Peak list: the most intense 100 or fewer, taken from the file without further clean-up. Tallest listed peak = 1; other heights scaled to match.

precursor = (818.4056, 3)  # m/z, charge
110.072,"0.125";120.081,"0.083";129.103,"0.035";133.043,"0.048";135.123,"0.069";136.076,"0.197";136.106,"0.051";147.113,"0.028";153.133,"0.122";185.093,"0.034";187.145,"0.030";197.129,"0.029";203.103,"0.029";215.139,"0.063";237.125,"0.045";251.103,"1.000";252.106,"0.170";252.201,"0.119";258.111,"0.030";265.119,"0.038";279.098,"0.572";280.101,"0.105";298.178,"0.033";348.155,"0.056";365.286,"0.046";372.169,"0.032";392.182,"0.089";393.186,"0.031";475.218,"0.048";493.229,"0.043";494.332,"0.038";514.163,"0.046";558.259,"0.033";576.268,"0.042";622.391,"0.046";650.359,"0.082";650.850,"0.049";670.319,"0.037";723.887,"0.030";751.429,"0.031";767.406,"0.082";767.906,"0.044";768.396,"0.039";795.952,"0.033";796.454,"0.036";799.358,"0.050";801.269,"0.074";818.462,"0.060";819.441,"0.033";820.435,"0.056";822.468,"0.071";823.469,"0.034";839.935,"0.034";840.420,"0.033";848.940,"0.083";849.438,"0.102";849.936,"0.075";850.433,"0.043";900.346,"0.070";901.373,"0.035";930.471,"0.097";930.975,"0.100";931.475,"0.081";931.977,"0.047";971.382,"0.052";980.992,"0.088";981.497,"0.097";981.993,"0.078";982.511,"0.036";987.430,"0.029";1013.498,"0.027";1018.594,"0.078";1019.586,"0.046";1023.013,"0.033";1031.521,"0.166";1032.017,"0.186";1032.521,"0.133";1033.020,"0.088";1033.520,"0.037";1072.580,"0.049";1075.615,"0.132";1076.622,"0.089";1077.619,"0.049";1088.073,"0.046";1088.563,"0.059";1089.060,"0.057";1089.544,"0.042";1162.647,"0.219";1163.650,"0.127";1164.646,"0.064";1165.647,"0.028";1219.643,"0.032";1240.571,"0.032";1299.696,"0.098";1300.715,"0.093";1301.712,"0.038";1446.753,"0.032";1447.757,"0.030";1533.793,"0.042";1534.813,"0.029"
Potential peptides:
1) DYLTTYYSFHSGPVAEQEIVK(+6.02) (very strong, 99%)
Elemental formula: C107[13C]6H163N25O36; Error: +2.3 ppm; Cleavages seen: 18 of 20; Organism: Mus musculus; Neutral mass: 2452.195 Da
Peaks accounted for: 110.07: imm. H, 120.08: imm. F, 135.12: y1-H2O, 136.08: imm. Y, 136.11: y1-NH3, 153.13: y1, 185.09: internal-TT-H2O, 187.15: internal-LT-CO, 197.13: internal-PV, 203.10: internal-TT, 215.14: internal-LT, 237.13: internal-TY-CO, 251.10: a2, 252.11: a2 M+1, 252.20: y2, 258.11: internal-EQ, 265.12: internal-TY, 279.10: b2, 280.10: b2 M+1, 365.29: y3, 372.17: internal-SFH, 392.18: b3, 393.19: b3 M+1, 475.22: b4-H2O, 493.23: b4, 494.33: y4, 576.27: b5-H2O, 622.39: y5, 650.36: y12(2+), 723.89: y13(2+), 751.43: y6, 767.41: y14(2+), 767.91: y14(2+) M+1, 822.47: y7, 823.47: y7 M+1, 839.94: y15-H2O(2+), 840.42: y15-NH3(2+), 848.94: y15(2+), 849.44: y15(2+) M+1, 849.94: y15(2+) M+2, 850.43: y15(2+) M+3, 930.47: y16(2+), 930.98: y16(2+) M+1, 931.48: y16(2+) M+2, 931.98: y16(2+) M+3, 980.99: y17(2+), 981.50: y17(2+) M+1, 981.99: y17(2+) M+2, 1018.59: y9, 1023.01: y18-NH3(2+), 1031.52: y18(2+), 1032.02: y18(2+) M+1, 1032.52: y18(2+) M+2, 1033.02: y18(2+) M+3, 1075.62: y10, 1076.62: y10 M+1, 1077.62: y10 M+2, 1088.07: y19(2+), 1162.65: y11, 1163.65: y11 M+1, 1164.65: y11 M+2, 1165.65: y11 M+3, 1299.70: y12, 1446.75: y13, 1447.76: y13 M+1, 1533.79: y14

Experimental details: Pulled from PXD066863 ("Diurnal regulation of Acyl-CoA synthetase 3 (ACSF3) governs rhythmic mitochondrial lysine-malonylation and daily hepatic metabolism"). organism=Mus musculus. Recorded for this sample: material: liver; genotype: Acsf3 knockdown (sh-Acsf3); time: 21 hour; extract: anti-malonyl-lysine antibody enrichment; spike-in: heavy SILAC liver reference mix. Enzyme used for proteolysis: trypsin. Acquired on Orbitrap Exploris 480 with HCD.